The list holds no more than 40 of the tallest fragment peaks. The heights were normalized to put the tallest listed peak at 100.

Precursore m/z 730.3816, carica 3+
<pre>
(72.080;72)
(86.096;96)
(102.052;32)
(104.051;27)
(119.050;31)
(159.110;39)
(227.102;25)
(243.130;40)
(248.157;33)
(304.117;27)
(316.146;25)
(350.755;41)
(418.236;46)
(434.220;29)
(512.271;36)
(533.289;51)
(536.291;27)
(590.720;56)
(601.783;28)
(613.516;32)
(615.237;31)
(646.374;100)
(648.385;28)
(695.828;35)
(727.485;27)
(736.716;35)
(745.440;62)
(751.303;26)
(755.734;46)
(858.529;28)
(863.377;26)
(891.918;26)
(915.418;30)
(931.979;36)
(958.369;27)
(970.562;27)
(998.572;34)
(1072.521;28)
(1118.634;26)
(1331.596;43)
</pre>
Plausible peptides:
1) TDLSPEIESVMEIVIDGLTK (probable)
Modifications: none
Elemental formula: C95H161N21O35S
Calculated mass: 2188.1185 Da
Intensity explained: 35%
Bonds covered: 5 of 19
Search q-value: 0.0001
Protein: Formylmethanofuran--tetrahydromethanopterin formyltransferase (ffsA, G4SVI6)
Protein positions: 233-252
Observed mass: 2188.123 Da
Order taken from the database: T1-E12, D16-L18, T19-K20
Fragment assignments: 646.37 is y6; 86.10 is Imm-L/I; 72.08 is Imm-V; 745.44 is y7; 533.29 is y5; 1331.60 is b12; 248.16 is y2; 858.53 is y8; 104.05 is Imm-M; 316.15 is internal DLS

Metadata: Taxonomy: Methylotuvimicrobium alcaliphilum 20Z. The study asks how a Methylotuvimicrobium alcaliphilum strain adapted by laboratory evolution to tolerate rhamnolipids differs from its parent when grown on methane without rhamnolipids. The wild-type and adapted (DASS) strains were grown in triplicate in Pi medium under methane–air, and cells were harvested at 24 and 48 h for whole-proteome analysis. Proteomic results were combined with metabolite and fatty acid measurements. Sample details: material: cells; medium: Pi medium with methane. Proteins were subjected to digestion with trypsin. The peptides were measured on 6550 iFunnel Q-TOF LC/MS.